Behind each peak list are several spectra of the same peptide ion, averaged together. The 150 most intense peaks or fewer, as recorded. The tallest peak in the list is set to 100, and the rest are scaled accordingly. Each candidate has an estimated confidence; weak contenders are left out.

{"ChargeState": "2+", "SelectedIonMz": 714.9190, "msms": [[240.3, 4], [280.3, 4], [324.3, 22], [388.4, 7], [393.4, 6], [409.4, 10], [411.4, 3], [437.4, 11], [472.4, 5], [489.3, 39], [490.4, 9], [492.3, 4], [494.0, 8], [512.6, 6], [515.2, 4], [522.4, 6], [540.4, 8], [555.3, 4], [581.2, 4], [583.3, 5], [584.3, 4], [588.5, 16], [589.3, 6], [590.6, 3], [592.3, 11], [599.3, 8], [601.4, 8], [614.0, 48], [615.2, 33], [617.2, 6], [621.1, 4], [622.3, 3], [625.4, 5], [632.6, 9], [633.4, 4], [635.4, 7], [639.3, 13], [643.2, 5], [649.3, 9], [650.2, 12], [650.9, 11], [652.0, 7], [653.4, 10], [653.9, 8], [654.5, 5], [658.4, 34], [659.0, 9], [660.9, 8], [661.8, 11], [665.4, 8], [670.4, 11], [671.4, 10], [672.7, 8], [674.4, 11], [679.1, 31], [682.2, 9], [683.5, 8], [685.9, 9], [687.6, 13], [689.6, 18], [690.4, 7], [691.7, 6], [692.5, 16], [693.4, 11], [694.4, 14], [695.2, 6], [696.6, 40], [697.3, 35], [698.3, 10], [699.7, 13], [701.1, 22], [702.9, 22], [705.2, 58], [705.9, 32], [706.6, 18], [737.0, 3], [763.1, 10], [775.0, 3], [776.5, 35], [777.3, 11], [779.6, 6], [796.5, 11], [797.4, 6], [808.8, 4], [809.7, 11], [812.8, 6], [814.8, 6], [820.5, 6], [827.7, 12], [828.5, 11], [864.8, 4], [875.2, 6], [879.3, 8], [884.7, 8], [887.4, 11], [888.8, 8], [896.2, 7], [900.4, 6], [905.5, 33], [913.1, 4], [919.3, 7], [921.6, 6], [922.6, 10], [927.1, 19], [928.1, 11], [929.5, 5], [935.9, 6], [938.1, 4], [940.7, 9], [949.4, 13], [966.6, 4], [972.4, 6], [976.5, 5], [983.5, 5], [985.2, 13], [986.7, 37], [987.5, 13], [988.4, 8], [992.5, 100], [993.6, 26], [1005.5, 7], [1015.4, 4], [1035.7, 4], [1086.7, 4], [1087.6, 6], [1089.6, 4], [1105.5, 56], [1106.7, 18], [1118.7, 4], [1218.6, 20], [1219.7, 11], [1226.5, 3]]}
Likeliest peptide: LPILSESTVTLQK 0.99
Formula: C64H113N15O21; Matched intensity: 34%; Bond coverage: 10 of 12; Protein's organism: Schizosaccharomyces pombe
Assignments:
324.3	b3
388.4	y3
409.4	a4
437.4	b4
489.3	y4
490.4	y4 iso1
588.5	y5
635.4	b6-18
653.4	b6
658.4	y12^2+
689.6	y6
690.4	y6 iso1
705.9	parent-18^2+
776.5	y7
905.5	y8
922.6	b9-18
940.7	b9
992.5	y9
993.6	y9 iso1
1087.6	y10-18
1105.5	y10
1106.7	y10 iso1
1218.6	y11
1219.7	y11 iso1

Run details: Origin (species): Schizosaccharomyces pombe. Which fragmentation method? CID. MS2 resolution: low (0.5 m/z tolerance).